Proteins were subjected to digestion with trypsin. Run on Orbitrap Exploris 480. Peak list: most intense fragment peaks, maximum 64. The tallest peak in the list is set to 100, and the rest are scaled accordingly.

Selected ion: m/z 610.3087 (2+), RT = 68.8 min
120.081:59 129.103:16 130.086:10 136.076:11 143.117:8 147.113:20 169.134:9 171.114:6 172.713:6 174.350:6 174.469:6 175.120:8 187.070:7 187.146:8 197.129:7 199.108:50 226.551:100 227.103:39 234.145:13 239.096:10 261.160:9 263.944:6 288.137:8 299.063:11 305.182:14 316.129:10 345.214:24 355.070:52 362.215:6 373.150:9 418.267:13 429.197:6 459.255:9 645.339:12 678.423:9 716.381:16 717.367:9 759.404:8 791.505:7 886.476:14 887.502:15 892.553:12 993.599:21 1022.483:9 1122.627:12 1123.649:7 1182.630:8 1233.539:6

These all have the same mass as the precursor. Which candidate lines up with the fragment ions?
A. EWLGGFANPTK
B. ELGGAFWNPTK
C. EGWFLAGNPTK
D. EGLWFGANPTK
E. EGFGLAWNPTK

Option: E; peptide: EGFGLAWNPTK. The b and y ion matches total 4 for A, 4 for B, 5 for C, 4 for D and 7 for E.

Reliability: confident, 99%
What each peak is: 120.081 = imm(F), 129.103 = y1-H2O, 130.086 = y1-NH3, 147.113 = y1, 187.070 = b2, 316.129 = b3-H2O, 345.214 = y3, 373.150 = b4-H2O, 459.255 = y4, 645.339 = y5, 716.381 = y6, 886.476 = y8